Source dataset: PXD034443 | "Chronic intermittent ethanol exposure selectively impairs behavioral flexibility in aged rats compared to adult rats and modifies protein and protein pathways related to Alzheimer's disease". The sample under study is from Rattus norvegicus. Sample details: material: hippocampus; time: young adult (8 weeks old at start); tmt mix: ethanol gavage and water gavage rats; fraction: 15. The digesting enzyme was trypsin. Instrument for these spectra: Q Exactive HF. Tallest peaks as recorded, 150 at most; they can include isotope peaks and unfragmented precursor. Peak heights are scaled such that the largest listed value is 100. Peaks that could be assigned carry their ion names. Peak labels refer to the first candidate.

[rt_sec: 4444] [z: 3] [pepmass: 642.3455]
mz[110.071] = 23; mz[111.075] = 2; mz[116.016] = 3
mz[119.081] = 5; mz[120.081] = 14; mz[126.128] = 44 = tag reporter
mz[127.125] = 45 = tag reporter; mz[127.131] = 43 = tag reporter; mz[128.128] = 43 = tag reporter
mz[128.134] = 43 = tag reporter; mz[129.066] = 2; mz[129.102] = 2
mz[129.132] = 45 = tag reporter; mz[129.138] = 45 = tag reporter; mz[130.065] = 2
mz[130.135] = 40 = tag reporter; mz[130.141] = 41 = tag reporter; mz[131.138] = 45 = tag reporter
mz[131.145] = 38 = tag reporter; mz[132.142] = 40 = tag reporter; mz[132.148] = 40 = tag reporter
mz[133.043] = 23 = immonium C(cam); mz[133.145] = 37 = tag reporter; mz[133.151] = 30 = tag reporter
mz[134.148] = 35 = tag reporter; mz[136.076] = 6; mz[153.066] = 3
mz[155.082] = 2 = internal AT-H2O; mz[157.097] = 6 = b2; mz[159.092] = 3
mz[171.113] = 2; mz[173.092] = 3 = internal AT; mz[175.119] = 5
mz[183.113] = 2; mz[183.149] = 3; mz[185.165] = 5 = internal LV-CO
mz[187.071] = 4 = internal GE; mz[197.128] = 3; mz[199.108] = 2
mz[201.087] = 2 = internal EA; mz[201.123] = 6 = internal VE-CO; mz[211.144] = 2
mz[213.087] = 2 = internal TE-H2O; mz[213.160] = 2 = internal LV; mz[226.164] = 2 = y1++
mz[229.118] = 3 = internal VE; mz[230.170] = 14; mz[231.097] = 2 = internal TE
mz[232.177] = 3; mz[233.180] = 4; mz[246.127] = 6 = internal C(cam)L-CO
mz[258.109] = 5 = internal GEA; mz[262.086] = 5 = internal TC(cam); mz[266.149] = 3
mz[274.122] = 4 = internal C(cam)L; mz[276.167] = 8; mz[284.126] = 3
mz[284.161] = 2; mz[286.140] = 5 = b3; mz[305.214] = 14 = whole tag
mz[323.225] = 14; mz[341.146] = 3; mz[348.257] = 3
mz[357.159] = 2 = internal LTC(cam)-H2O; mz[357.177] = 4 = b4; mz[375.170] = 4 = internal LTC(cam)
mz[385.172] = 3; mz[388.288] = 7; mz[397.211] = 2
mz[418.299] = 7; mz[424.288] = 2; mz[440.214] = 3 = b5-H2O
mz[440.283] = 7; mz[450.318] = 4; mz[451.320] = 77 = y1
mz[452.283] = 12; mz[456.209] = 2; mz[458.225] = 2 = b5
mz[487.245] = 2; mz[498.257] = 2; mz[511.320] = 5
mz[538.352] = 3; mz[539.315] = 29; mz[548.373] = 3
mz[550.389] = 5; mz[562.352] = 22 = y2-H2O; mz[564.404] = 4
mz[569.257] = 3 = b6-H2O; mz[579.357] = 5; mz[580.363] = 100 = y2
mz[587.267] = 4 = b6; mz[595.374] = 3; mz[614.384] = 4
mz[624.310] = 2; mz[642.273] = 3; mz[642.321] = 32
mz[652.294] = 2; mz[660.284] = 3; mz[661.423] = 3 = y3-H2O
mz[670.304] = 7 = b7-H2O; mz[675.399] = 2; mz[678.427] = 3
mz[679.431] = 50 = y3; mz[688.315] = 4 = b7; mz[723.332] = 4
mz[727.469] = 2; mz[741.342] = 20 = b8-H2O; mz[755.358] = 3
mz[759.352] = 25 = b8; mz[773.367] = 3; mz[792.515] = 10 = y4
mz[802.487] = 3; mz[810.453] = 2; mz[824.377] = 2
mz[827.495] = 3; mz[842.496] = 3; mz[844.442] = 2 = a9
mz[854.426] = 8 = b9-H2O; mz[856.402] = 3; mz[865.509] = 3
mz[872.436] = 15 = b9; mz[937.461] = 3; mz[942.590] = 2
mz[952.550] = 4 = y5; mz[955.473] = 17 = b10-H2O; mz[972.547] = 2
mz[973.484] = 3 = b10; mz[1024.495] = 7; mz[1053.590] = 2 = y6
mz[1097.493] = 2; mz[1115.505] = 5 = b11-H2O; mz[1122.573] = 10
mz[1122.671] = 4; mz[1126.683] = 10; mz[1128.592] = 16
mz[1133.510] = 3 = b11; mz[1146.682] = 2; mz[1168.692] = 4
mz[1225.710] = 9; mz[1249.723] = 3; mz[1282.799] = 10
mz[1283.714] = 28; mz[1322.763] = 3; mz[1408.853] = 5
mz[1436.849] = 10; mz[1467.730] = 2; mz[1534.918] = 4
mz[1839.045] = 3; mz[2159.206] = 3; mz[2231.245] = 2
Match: VGEATETALTC(cam)LVEK(tmtpro)
Chance of being right: 0.99
Modifications: carbamidomethylation on C11 and a TMTpro tag on K15
Formula: C76[13C]7H142N18[15N]2O29S
Calculated monoisotopic mass: 1924.0148 Da
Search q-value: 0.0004
Measured neutral mass: 1924.015 Da